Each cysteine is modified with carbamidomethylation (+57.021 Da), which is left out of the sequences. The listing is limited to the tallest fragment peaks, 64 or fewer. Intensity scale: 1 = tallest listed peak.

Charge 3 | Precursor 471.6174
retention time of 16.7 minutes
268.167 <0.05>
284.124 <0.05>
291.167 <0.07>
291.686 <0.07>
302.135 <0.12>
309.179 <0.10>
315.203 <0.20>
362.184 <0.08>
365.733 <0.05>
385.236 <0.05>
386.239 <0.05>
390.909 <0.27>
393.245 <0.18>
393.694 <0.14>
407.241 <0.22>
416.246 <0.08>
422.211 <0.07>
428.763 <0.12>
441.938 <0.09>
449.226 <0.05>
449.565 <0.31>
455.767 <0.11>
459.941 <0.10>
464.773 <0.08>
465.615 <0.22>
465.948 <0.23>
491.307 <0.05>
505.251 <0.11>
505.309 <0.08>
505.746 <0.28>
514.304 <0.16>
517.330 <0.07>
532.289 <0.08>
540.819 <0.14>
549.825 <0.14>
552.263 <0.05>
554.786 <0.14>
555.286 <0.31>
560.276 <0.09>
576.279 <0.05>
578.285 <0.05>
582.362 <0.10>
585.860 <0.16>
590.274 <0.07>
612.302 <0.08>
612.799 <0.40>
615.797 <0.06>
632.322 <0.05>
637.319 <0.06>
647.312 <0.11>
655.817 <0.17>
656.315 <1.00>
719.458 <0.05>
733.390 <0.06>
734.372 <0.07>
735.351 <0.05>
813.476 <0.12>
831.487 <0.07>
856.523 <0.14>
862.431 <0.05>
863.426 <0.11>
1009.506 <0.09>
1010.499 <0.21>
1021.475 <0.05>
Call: EIHVRPVPVAPKA
Confidence: 0.99
Modified residues: none
Mass error: +0.3 ppm
Intensity explained: 33%
Bonds covered: 6 of 12
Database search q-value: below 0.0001
Stretches of unproven order: E1-I2, V4-V7, P11-A13
What each peak is: 390.909 [y11^3], 465.948 [precursor-NH3^3], 465.615 [precursor-H2O^3], 407.241 [b7-H2O^2], 315.203 [y3], 585.860 [y11^2], 514.304 [b9^2], 540.819 [b10-H2O^2], 549.825 [b10^2], 813.476 [b7-H2O], 455.767 [b8-H2O^2], 309.179 [b5-H2O^2], 582.362 [y6], 464.773 [b8^2], 416.246 [b7^2], 362.184 [b3-H2O], 517.330 [y10^2], 831.487 [b7], 291.686 [y6^2], 386.239 [y4], 268.167 [int PVA]
Probably co-isolated: VSDVFERPGMSGK, charge 3, m/z 470.23; its peaks: 291.167 [y3], 302.135 [b3], 422.211 [y4], 576.279 [y6]

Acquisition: The specimen is from Myxococcus xanthus DK 1622. Conditions of this sample: strain: DK1622 background; material: cells. The enzyme used for digestion was trypsin. How were the spectra acquired? On Orbitrap Exploris 480, using HCD.